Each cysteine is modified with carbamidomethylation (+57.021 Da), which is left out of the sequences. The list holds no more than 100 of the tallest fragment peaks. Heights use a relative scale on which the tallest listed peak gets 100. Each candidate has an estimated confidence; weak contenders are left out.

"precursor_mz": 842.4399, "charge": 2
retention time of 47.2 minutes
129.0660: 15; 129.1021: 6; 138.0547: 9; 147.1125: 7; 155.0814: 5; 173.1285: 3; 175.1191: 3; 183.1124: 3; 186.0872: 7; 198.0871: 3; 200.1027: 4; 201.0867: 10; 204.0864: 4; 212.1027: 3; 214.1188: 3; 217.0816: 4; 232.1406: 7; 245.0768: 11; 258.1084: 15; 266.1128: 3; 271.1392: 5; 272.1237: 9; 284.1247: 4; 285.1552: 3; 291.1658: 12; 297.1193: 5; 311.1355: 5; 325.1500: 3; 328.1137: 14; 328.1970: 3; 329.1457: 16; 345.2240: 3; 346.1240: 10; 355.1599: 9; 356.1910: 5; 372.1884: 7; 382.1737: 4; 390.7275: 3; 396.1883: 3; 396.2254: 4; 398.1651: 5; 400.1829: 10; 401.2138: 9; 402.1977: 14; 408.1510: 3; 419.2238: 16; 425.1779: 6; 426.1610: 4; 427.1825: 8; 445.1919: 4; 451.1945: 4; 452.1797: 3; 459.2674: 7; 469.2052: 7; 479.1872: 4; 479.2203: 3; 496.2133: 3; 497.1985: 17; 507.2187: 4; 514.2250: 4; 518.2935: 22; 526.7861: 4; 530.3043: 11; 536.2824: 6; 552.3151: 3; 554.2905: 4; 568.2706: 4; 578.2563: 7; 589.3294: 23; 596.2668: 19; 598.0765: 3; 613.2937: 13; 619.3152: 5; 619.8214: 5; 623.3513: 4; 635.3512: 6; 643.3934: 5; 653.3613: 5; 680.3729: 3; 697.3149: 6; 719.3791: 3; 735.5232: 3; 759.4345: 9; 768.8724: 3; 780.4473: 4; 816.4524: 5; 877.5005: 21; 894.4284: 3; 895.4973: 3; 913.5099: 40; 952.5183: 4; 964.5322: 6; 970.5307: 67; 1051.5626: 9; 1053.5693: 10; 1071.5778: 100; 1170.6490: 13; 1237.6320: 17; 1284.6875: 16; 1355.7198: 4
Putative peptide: GAEAANVTGPGGIAVQGSK, 99%
Modifications: none | Theoretical neutral mass: 1682.8588 Da | Stretches of unproven order: G1-A2, G12-I13, G17-S18
Identified fragments: y12 (1071.5778); y11 (970.5307); y10 (913.5099); y6 (589.3294); y5 (518.2935); b7-NH3 (596.2668); b6-NH3 (497.1985); b4 (329.1457); y4 (419.2238); y14 (1284.6875); b2 (129.0660); b3 (258.1084); y4-NH3 (402.1977); b7 (613.2937); y13 (1170.6490); y3 (291.1658); y12-H2O (1053.5693); b5 (400.1829); int. AE (201.0867); y4-H2O (401.2138); y8 (759.4345); int. AEA (272.1237); a5 (372.1884); int. AN (186.0872); y1 (147.1125); y1-H2O (129.1021); b8-NH3 (697.3149); b4-H2O (311.1355); int. GP (155.0814); int. AANV (356.1910); y9 (816.4524); y15 (1355.7198); y11-H2O (952.5183); int. PGGIA (396.2254); b6 (514.2250); b5-H2O (382.1737); int. GPG (212.1027); b6-H2O (496.2133); int. NV (214.1188); int. ANV (285.1552); y10-H2O (895.4973)
Likely interfering peptide: DETVGESSPHIANIGR (2+), giving y1 (175.1191); y2 (232.1406); b2 (245.0768); y3 (345.2240); b3 (346.1240); b4 (445.1919); y4 (459.2674); y5 (530.3043); y7 (780.4473); y8 (877.5005); y9 (964.5322); y10 (1051.5626); y12 (1237.6320)

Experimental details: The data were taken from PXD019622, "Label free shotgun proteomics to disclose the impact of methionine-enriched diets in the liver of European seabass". The sample derives from Dicentrarchus labrax. The sample: material: liver; time: 85 days of feeding. Protease used: trypsin. Acquisition instrument: Q Exactive.